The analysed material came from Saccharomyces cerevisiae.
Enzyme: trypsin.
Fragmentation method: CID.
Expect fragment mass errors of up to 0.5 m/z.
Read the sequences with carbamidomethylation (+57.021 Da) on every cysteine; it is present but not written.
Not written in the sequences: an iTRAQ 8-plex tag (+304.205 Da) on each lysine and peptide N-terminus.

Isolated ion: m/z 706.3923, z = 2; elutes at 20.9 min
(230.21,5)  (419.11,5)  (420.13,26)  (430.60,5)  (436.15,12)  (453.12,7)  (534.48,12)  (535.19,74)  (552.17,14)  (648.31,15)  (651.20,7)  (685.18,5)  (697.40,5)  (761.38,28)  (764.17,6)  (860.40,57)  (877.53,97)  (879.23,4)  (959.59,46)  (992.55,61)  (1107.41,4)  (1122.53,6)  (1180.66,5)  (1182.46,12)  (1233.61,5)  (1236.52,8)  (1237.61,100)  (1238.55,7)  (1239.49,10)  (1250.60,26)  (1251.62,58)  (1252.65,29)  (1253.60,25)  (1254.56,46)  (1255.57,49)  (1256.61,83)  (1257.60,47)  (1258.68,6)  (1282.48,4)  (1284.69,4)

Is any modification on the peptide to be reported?
No reportable modification.

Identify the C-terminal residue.
That is arginine (R).

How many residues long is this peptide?
It has 9 residues.

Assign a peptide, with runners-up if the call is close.
1. DDILVVYDR (prob. 0.99)

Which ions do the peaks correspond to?
420.13 (b1+), 436.15 (y3-NH3+), 453.12 (y3+), 535.19 (b2+), 552.17 (y4+), 648.31 (b3+), 651.20 (y5+), 697.40 (p-H2O++), 761.38 (b4+), 860.40 (b5+), 877.53 (y7+), 959.59 (b6+), 992.55 (y8+), 1122.53 (b7+), 1237.61 (b8+), 1238.55 (b8+ 13C)

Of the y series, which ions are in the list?
y3, y4, y5, y7 and y8.

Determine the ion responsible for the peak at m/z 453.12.
That's y3+ at m/z 453.12, in other words the last 3 residues (YDR), charge 1+.

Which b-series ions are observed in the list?
b1, b2, b3, b4, b5, b6, b7 and b8.

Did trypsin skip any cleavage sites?
No site was missed.